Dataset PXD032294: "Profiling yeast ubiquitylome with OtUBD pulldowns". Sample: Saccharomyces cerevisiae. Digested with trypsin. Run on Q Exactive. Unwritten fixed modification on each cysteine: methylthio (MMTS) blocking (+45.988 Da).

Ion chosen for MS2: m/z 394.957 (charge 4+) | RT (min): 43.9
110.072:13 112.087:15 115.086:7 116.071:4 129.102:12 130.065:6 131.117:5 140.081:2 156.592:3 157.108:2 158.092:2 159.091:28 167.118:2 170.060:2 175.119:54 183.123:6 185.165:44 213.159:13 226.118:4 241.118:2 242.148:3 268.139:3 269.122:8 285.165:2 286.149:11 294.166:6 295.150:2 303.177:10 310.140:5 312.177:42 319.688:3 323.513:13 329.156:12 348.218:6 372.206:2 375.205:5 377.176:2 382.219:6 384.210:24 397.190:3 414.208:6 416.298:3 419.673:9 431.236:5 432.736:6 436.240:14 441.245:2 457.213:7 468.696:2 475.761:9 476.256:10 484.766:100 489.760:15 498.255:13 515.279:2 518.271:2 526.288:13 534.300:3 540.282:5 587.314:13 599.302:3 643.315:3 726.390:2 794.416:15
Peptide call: ERPIRDPNTWHR - very strong, 99%
Calculated monoisotopic mass: 1575.8019 Da; Bonds covered: 7 of 11; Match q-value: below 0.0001; Protein: Vacuolar transporter chaperone complex subunit 2 (VTC2, P43585); Precursor neutral mass: 1575.799 Da; Order not fixed by the main ion series: E1-R2, P3-D6
Annotated peaks: 110.07 (imm. H); 112.09 (imm. R-NH3); 156.59 (y2²⁺); 157.11 (y1-H2O); 158.09 (y1-NH3); 159.09 (imm. W); 175.12 (y1); 241.12 (y3-NH3²⁺); 268.14 (b2-H2O); 269.12 (b2-NH3); 286.15 (b2); 294.17 (y2-H2O); 295.15 (y2-NH3); 312.18 (y2); 375.21 (b6-H2O²⁺); 384.21 (b6²⁺); 397.19 (y6-NH3²⁺); 432.74 (b7²⁺); 489.76 (b8²⁺); 498.26 (y3); 540.28 (b9²⁺); 599.30 (y4)